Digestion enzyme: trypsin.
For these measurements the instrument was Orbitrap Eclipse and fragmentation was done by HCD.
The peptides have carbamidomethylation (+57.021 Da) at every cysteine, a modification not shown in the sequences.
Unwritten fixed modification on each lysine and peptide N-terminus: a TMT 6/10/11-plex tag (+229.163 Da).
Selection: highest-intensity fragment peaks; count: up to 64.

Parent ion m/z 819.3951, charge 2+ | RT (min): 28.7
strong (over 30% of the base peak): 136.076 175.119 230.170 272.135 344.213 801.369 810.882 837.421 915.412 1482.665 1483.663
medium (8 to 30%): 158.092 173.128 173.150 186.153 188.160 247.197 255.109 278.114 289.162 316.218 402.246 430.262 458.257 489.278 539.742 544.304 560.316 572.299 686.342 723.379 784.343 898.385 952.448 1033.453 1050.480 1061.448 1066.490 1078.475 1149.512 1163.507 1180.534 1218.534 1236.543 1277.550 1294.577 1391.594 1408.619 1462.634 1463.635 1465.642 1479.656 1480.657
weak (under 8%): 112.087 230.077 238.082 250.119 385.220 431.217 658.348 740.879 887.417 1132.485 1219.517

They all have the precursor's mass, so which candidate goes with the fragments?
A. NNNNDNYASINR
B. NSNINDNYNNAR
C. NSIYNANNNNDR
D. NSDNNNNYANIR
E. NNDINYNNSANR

Select A (NNNNDNYASINR). Matches among the b and y ions: 20 for A, 3 for B, 3 for C, 5 for D and 6 for E.

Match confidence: almost certain
Assignments: 112.087 = imm(R-NH3) | 136.076 = imm(Y) | 158.092 = y1-NH3 | 175.119 = y1 | 230.077 = ND internal | 230.170 = tag ion | 250.119 = NY-CO internal | 272.135 = y2-NH3 | 278.114 = NY internal | 289.162 = y2 | 316.218 = a1 | 344.213 = b1 | 385.220 = y3-NH3 | 402.246 = y3 | 430.262 = a2 | 458.257 = b2 | 489.278 = y4 | 544.304 = a3 | 560.316 = y5 | 572.299 = b3 | 658.348 = a4 | 686.342 = b4 | 723.379 = y6 | 784.343 = b5-NH3 | 801.369 = b5 | 810.882 = precursor-NH3 2+ | 837.421 = y7 | 887.417 = a6 | 898.385 = b6-NH3 | 915.412 = b6 | 952.448 = y8 | 1050.480 = a7 | 1061.448 = b7-NH3 | 1066.490 = y9 | 1078.475 = b7 | 1132.485 = b8-NH3 | 1149.512 = b8 | 1163.507 = y10-NH3 | 1180.534 = y10 | 1218.534 = b9-H2O | 1219.517 = b9-NH3 | 1236.543 = b9 | 1277.550 = y11-NH3 | 1294.577 = y11